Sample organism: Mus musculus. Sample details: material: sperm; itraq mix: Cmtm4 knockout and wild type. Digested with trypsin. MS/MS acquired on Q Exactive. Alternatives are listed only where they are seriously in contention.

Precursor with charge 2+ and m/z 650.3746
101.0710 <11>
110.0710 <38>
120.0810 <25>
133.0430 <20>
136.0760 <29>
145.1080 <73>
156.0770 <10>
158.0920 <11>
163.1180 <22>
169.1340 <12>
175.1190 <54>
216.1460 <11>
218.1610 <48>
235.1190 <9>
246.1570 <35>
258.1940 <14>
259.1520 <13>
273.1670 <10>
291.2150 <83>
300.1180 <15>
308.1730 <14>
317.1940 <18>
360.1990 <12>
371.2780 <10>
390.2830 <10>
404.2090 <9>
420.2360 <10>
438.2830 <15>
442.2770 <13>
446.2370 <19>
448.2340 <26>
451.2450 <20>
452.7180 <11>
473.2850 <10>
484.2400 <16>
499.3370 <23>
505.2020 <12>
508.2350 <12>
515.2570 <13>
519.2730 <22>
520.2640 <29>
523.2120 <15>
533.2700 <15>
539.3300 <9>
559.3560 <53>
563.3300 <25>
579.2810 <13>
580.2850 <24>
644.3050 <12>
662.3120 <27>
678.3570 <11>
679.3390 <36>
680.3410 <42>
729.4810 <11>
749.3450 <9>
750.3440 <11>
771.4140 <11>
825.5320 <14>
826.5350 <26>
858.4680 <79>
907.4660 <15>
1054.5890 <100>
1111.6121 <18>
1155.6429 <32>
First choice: [+144.1021]-TPVPSDIAISR
Reliability: near certain
Formula: C54[13C]3H98N15[15N]O18
Calculated monoisotopic mass: 1298.7316 Da
Share of listed intensity explained: 34%
Bonds covered: 5 of 10
Organism: Mus musculus
Annotation:
y1	175.1190
y5	559.3560
y8	858.4680
y10	1054.5890
b1	246.1570
b3	442.2770
b4	539.3300
y1-NH3	158.0920
a1	218.1610
internal PSD	300.1180
internal PSDIA	484.2400
whole tag	145.1080